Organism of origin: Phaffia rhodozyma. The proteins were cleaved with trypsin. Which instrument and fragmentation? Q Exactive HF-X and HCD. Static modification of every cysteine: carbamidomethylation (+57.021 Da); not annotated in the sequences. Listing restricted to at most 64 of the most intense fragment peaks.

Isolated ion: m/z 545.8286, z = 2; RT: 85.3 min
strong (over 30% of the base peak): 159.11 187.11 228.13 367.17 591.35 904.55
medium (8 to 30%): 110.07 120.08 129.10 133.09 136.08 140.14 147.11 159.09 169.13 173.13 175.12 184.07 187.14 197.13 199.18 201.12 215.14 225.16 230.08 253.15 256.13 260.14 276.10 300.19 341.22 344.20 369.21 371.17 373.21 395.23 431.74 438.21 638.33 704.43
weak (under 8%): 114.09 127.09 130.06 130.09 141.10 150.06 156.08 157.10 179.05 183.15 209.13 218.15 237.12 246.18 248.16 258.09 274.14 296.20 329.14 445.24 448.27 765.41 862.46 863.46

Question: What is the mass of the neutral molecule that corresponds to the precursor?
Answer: It comes to 1089.643 Da, via (m/z − 1.00728) × 2.

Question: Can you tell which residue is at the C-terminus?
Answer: Lysine, i.e. K.

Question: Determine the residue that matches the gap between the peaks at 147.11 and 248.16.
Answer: A gap of 101.05 fits threonine (T), residue mass 101.05.

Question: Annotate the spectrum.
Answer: {"147.11": "y1+ +K", "248.16": "y2+ +T", "395.23": "y3+ +F", "591.35": "y5+ +PV", "704.43": "y6+ +L", "904.55": "y8+ +SL", "187.11": "b2+ +SV", "274.14": "b3+ +S", "129.10": "y1-H2O+", "130.09": "y1-NH3+", "256.13": "b3-H2O+", "369.21": "b4-H2O+", "159.11": "a2+", "300.19": "VSL internal", "344.20": "PVF internal", "445.24": "PVFT internal", "120.08": "immonium F"}

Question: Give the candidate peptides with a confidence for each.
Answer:
1. SVSLLPVFTK - 0.99

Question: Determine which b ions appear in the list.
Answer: b2 and b3.

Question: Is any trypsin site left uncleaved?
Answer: Count: 0.

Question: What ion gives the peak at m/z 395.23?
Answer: Identity of m/z 395.23: y3+ - the last 3 residues (FTK), charge 1+.

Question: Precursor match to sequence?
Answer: m/z calculated: 545.8290. Resulting error: -0.7 ppm.